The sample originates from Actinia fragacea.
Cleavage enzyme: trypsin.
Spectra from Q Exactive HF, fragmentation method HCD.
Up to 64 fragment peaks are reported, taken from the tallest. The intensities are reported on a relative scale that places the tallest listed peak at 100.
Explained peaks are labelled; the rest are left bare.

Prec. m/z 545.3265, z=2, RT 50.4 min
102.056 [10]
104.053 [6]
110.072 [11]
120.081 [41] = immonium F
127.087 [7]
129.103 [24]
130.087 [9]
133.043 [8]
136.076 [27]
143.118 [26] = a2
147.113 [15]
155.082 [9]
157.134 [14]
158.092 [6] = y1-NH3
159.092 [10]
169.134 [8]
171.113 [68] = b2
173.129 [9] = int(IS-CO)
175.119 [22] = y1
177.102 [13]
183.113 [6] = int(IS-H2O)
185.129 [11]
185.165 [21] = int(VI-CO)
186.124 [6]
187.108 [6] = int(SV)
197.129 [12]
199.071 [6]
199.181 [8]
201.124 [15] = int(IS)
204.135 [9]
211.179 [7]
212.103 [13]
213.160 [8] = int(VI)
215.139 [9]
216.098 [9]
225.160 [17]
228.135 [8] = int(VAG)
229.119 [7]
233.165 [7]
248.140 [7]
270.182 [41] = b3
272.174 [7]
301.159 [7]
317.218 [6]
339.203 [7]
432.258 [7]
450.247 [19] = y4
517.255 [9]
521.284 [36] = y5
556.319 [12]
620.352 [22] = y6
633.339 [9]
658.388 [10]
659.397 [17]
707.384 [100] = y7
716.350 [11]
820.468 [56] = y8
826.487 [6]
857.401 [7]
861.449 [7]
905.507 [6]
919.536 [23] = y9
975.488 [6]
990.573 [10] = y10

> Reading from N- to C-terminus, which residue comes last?
It is arginine (R).

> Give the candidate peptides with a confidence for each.
#1 VAVISVAGAFR (0.99)